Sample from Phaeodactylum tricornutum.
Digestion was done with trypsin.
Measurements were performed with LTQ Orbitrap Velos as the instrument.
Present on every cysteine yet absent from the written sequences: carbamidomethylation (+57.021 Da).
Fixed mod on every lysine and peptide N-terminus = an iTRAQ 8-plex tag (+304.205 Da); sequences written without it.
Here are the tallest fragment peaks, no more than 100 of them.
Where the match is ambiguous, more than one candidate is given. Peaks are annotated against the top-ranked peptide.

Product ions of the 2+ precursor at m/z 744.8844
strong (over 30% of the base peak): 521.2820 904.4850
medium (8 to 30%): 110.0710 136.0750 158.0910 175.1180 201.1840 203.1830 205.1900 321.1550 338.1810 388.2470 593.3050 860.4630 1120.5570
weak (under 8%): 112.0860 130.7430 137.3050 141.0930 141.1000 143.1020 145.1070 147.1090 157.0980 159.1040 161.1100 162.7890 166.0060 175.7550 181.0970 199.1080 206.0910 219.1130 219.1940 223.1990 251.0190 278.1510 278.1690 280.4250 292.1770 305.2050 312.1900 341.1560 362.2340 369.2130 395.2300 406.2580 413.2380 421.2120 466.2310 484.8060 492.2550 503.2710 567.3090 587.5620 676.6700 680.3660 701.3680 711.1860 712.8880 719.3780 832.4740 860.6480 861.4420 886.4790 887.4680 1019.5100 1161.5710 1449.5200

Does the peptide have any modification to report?
Yes, as follows: oxidation on M8.

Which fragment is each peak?
y1 175.1180, y2 338.1810, b1 406.2580, b2 521.2820, b4 719.3780, b5 832.4740, y1-NH3 158.0910, y2-NH3 321.1550, y4-CH4SO 492.2550, y5-CH4SO 593.3050, y8-CH4SO 904.4850, y9-CH4SO 1019.5100, b2-H2O 503.2710, b4-H2O 701.3680, precursor-CH4SO++ 712.8880, internal PTI 312.1900, internal PTIT 413.2380, imm. R-NH3 112.0860, imm. Y 136.0750

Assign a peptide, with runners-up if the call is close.
1. TDPTITAM[Oxidation]YR - secure, 99%

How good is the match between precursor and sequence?
Computed m/z 744.8871, giving -3.6 ppm error.

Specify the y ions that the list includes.
y1 and y2.

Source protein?
Uncharacterized protein (PTTT1_LOCUS23748, A0A8J9S9J5), residues 110 to 119.